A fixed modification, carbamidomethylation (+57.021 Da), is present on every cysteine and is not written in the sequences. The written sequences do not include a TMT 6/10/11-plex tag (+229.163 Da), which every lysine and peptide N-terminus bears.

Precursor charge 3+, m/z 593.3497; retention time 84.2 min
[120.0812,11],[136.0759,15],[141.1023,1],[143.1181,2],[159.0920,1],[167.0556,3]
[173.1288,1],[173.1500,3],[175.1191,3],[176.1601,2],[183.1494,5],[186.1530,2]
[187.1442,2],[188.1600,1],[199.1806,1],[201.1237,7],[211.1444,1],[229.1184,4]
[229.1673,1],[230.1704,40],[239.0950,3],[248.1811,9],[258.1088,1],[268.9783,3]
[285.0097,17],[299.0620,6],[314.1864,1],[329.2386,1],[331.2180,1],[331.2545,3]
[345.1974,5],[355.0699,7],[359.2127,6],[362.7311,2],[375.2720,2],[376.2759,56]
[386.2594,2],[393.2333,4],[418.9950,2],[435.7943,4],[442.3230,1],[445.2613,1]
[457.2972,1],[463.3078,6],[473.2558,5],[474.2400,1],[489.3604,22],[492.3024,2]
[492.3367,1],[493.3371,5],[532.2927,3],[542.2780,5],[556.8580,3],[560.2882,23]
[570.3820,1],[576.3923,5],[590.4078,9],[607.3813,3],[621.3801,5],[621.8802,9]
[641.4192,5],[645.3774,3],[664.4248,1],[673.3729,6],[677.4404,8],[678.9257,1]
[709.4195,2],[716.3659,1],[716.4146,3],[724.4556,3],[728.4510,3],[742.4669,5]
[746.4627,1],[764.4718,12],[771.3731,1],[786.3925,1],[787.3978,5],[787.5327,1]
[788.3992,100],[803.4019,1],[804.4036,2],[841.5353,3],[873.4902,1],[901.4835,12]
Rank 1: ENSIDILSSTIK
Match probability: 99%
Other contenders: none found
Modified residues: only the fixed ones; Molecular formula: C72[13C]8H138N16[15N]2O26; Theoretical neutral mass: 1777.0239 Da; Mass error: +1.9 ppm; Explained intensity: 61%
Explained peaks: 376.2759: y1; 489.3604: y2; 590.4078: y3; 677.4404: y4; 764.4718: y5; 359.2127: b1; 473.2558: b2; 560.2882: b3; 673.3729: b4; 788.3992: b5; 901.4835: b6; 746.4627: y5-H2O; 542.2780: b3-H2O; 771.3731: b5-NH3; 331.2180: a1; 445.2613: a2; 532.2927: a3; 645.3774: a4; 873.4902: a6; 173.1288: internal SI-CO; 201.1237: internal SI; 229.1184: internal ID; 230.1704: cleaved tag

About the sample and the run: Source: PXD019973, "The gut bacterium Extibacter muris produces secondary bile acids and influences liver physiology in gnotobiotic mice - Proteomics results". The sample comes from Mus musculus. Recorded for this sample: material: liver. The digest was prepared with trypsin. The measurements were made on Q Exactive HF.